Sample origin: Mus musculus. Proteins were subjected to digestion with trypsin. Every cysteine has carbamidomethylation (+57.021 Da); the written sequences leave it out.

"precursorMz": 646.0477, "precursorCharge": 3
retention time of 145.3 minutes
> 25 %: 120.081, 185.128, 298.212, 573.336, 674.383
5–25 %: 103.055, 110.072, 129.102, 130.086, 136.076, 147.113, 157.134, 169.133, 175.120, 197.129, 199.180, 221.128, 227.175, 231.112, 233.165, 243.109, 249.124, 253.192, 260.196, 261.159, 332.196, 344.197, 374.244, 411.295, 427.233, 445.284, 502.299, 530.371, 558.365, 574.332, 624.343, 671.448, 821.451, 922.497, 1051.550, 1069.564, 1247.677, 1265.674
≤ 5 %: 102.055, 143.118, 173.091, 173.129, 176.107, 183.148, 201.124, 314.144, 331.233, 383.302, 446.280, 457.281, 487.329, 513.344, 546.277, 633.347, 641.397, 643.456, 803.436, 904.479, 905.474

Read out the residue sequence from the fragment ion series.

Precursor (3+) at m/z 646.0477: neutral mass 1935.121 Da.

y series read C-terminus first; origin at water plus a proton (19.018):
y1 147.113: +128.095 = K
y2 260.196: +113.083 = L/I
y3 331.233: +71.037 = A
y5 502.299: +171.066 = a gap that fits G + N (order open)
y6 573.336: +71.037 = A
y7 674.383: +101.047 = T
y8 821.451: +147.068 = F
y9 922.497: +101.046 = T
y10 1069.564: +147.067 = F
Step from the final y ion to the whole peptide (MH+): 866.56 = unidentified residues

Starting from a proton (1.007), the b series reads from the N-terminus:
b2 185.128: +184.121 = a gap that fits A + L/I (order open)
b3 298.212: +113.084 = L/I
b4 411.295: +113.083 = L/I
b5 558.365: +147.070 = F
b6 671.448: +113.083 = L/I

b 671.448 plus y 1069.564 differs from the neutral mass plus two protons by 196.12 = a gap that fits P + V (order open)

Sequence with mass gaps: (184.121 Da)LLFL(196.12 Da)FTFTA(171.066 Da)ALK. L stands for leucine or isoleucine, which have the same mass.

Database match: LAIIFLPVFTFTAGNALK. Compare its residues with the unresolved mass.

184.121 Da is LA, whose residues add up to 184.121.
196.12 Da is PV, whose residues add up to 196.121.
171.066 Da is GN, whose residues add up to 171.064.
The whole peptide comes to 1935.123 Da, against 1935.121 measured.

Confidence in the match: 0.99
Identified fragments:
F immonium: 120.081
y7: 674.383
b2: 185.128
b3: 298.212
y6: 573.336
b5: 558.365
y8: 821.451
y9: 922.497
a2: 157.134
y5: 502.299
internal-PV-CO: 169.133
internal-PV: 197.129
y10: 1069.564
internal-FT-CO: 221.128
internal-IF: 261.159
b6: 671.448
internal-II-CO: 199.180
internal-IF-CO: 233.165
y1-H2O: 129.102
internal-IIF: 374.244
internal-II: 227.175
y1: 147.113
y12-H2O 2+: 624.343
y2: 260.196
y10-H2O: 1051.550
internal-FT: 249.124
internal-PVF: 344.197
internal-AGN: 243.109
b4: 411.295
a5: 530.371
internal-FT-H2O: 231.112
y12-H2O: 1247.677
y1-NH3: 130.086
a4: 383.302
internal-AGNA: 314.144
y9-NH3: 905.474
internal-IIFL: 487.329
internal-FLPV: 457.281
a6: 643.456
y3: 331.233
internal-TA: 173.091
y8-H2O: 803.436
y12 2+: 633.347